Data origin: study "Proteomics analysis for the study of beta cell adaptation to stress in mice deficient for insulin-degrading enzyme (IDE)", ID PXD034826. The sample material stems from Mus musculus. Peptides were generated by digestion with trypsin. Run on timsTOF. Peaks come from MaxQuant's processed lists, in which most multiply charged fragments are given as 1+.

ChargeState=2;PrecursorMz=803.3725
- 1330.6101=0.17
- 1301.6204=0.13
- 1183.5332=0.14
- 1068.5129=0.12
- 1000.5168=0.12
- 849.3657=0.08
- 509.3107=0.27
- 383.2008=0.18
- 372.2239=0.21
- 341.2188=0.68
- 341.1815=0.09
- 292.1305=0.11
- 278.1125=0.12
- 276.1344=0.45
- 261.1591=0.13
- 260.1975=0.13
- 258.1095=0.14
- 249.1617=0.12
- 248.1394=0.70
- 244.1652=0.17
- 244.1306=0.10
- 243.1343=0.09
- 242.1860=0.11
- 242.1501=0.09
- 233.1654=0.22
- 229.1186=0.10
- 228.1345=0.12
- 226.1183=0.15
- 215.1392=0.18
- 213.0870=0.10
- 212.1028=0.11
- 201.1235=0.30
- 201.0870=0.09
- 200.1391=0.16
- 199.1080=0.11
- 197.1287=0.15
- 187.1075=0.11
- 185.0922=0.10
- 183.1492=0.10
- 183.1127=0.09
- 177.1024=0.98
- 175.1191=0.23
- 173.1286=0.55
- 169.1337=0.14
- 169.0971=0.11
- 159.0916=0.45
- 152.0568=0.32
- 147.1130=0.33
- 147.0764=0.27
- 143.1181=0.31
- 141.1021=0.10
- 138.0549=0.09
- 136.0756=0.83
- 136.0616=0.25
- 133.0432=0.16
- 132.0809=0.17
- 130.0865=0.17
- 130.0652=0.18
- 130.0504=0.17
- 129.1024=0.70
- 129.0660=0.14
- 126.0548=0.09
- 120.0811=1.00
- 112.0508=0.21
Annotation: 120.0811 = immonium F; 177.1024 = a1; 129.1024 = y1-H2O; 248.1394 = a2; 341.2188 = y3; 276.1344 = b2; 147.1130 = y1; 509.3107 = y5; 1330.6101 = y12; 244.1652 = y2; 130.0865 = y1-NH3; 133.0432 = immonium C(cam); 1183.5332 = y11; 1068.5129 = y10
Proposed peptides:
* [Carbamidomethyl]-FAFDAC[Carbamidomethyl]NDVPAPPK: possible, 60%
Neutral mass: 1604.730 Da